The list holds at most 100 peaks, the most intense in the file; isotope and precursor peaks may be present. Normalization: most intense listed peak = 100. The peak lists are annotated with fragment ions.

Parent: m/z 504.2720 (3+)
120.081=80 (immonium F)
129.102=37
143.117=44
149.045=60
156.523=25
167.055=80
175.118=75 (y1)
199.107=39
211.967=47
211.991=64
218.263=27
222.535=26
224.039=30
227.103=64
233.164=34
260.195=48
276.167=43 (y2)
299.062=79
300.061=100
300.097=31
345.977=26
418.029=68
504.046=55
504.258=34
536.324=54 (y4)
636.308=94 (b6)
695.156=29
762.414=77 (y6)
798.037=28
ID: AANHLEIPEFLTR - probable
Chemical formula: C68H107N19O20 | Share of listed intensity explained: 28% | Source protein: Uncharacterized protein YkrK (ykrK, O31656) | Position in protein: 41-53

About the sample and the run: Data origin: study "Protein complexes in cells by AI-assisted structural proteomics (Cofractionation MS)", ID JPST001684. Species of origin: Bacillus subtilis subsp. subtilis str. 168. Sample conditions: strain: 168. The proteins were cleaved with trypsin. Recorded on Q Exactive.